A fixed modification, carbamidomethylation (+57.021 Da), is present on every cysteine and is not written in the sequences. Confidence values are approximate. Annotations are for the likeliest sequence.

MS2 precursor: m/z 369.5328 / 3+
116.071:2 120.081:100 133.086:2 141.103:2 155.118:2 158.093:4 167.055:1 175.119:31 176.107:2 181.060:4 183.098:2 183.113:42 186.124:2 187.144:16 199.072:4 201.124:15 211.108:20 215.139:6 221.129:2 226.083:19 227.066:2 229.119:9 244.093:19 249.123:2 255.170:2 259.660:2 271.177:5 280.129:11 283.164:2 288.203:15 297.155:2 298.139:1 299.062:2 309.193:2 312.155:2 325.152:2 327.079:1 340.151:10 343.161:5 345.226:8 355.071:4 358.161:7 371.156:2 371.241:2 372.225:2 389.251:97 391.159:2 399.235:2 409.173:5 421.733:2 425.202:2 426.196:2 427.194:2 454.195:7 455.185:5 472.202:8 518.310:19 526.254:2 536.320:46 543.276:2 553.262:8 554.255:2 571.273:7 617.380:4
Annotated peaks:
* 175.119 = y1
* 288.203 = y2
* 389.251 = y3
* 536.320 = y4
* 229.119 = b2
* 358.161 = b3
* 472.202 = b4
* 571.273 = b5
* 158.093 = y1-NH3
* 271.177 = y2-NH3
* 371.241 = y3-H2O
* 372.225 = y3-NH3
* 186.124 = y3-H2O²⁺
* 518.310 = y4-H2O
* 259.660 = y4-H2O²⁺
* 617.380 = y5-H2O
* 309.193 = y5-H2O²⁺
* 211.108 = b2-H2O
* 340.151 = b3-H2O
* 454.195 = b4-H2O
* 553.262 = b5-H2O
* 201.124 = a2
* 543.276 = a5
* 187.144 = internal TI-CO
* 215.139 = internal TI
* 221.129 = internal FT-CO
* 226.083 = internal EN-H2O
* 244.093 = internal EN
* 249.123 = internal FT
* 325.152 = internal VEN-H2O
* 343.161 = internal VEN
* 120.081 = imm(F)
Likeliest peptide: EVENVFTIR (confident, 99%)
Elemental formula: C49H79N13O16; Precursor error: -0.2 ppm; Matched intensity: 80%; Bonds covered: 7 of 8; From protein: Apoptosis-inducing factor 3 (AIFM3, Q96NN9); Organism: Homo sapiens; Observed mass: 1105.577 Da; Stretches of unproven order: E1-V2

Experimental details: The sample analysed here came from Homo sapiens. enzyme=trypsin. Fragmentation was done with HCD.